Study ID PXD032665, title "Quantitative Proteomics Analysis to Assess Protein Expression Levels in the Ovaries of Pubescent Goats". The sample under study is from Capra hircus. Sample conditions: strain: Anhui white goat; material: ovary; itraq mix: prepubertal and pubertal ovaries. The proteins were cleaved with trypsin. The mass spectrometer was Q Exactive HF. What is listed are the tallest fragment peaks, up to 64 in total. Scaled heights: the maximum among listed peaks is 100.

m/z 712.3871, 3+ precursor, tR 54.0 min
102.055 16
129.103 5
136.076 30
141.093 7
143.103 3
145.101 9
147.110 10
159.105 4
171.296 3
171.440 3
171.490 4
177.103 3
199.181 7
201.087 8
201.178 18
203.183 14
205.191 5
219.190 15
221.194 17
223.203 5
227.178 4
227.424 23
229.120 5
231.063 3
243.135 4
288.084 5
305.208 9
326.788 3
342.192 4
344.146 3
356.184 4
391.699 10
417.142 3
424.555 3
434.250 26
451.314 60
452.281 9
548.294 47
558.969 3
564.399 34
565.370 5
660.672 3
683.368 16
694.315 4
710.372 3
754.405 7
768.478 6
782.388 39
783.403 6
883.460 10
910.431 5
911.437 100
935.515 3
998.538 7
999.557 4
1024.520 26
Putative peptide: [iTRAQ8plex]-ENYAELLDDGFLK[iTRAQ8plex]
Reliability: 99%
PTMs: an iTRAQ 8-plex tag on the N-terminus and an iTRAQ 8-plex tag on K13 | Error: -0.6 ppm | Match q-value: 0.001 | Residues the ladder does not order: Y3-A4, G10-F11
Interpreted peaks:
102.055  immonium E
136.076  immonium Y
201.087  int(AE)
305.208  tag ion
434.250  b1+
451.314  y1+
548.294  b2+
564.399  y2+
683.368  a3+
768.478  y4+
782.388  b4+
911.437  b5+
998.538  y6+
1024.520  b6+